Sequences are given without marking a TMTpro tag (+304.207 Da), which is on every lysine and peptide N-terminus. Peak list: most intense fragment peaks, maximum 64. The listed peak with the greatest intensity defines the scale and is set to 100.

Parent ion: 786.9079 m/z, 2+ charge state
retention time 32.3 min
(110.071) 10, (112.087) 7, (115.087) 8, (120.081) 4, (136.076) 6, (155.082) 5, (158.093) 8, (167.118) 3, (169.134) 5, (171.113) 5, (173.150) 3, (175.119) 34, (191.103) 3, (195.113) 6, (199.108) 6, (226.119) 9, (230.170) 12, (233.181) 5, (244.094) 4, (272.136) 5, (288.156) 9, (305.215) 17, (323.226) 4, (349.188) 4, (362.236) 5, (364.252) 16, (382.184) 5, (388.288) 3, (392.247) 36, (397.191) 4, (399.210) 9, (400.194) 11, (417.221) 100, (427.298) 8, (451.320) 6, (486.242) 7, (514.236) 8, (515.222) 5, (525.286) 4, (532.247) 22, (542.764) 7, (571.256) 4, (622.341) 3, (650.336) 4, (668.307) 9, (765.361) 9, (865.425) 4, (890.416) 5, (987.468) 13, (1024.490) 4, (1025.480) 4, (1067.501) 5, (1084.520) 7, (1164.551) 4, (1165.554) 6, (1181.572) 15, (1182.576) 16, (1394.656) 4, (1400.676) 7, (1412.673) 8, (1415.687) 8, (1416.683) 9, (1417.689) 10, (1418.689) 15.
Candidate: SPPPGMGLN[Deamidated]QNR
Probability correct: 0.99
Formula: C60[13C]7H110N18[15N]2O21S
Calculated monoisotopic mass: 1571.8051 Da
Mass error: -2.4 ppm
Explained intensity: 62%
Backbone bonds with an ion: 7 of 11
Protein match: Splicing factor, proline- and glutamine-rich (SFPQ, P23246)
Taxon: Homo sapiens
Precursor neutral mass: 1571.801 Da
Matched peaks:
(110.071) 10 unknown, (112.087) 7 immonium R-NH3, (115.087) 8 unknown, (120.081) 4 unknown, (136.076) 6 unknown, (155.082) 5 int(PG), (158.093) 8 y1-NH3, (167.118) 3 int(PP-CO), (169.134) 5 unknown, (171.113) 5 int(GL), (173.150) 3 unknown, (175.119) 34 y1, (191.103) 3 unknown, (195.113) 6 int(PP), (199.108) 6 unknown, (226.119) 9 unknown, (230.170) 12 unknown, (233.181) 5 unknown, (244.094) 4 int(N[Deamidated]Q), (272.136) 5 y2-NH3, (288.156) 9 unknown, (305.215) 17 whole tag, (323.226) 4 unknown, (349.188) 4 int(PPPG), (362.236) 5 unknown, (364.252) 16 a1, (382.184) 5 unknown, (388.288) 3 unknown, (392.247) 36 b1, (397.191) 4 unknown, (399.210) 9 y3-H2O, (400.194) 11 y3-NH3, (417.221) 100 y3, (427.298) 8 unknown, (451.320) 6 unknown, (486.242) 7 unknown, (514.236) 8 y4-H2O, (515.222) 5 y4-NH3, (525.286) 4 unknown, (532.247) 22 y4, (542.764) 7 y10++, (571.256) 4 int(PGMGLN[Deamidated]), (622.341) 3 unknown, (650.336) 4 unknown, (668.307) 9 unknown, (765.361) 9 unknown, (865.425) 4 unknown, (890.416) 5 y8, (987.468) 13 y9, (1024.490) 4 unknown, (1025.480) 4 unknown, (1067.501) 5 y10-NH3, (1084.520) 7 y10, (1164.551) 4 y11-NH3, (1165.554) 6 unknown, (1181.572) 15 y11, (1182.576) 16 y11 isotope, (1394.656) 4 unknown, (1400.676) 7 unknown, (1412.673) 8 unknown, (1415.687) 8 unknown, (1416.683) 9 unknown, (1417.689) 10 unknown, (1418.689) 15 unknown.

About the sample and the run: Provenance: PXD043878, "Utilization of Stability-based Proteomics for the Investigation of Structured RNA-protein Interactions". Organism of origin: Homo sapiens. The sample: strain: LNCaP; material: nuclear lysate. Peptides were generated by digestion with trypsin. Data were collected with HCD fragmentation on Orbitrap Exploris 480.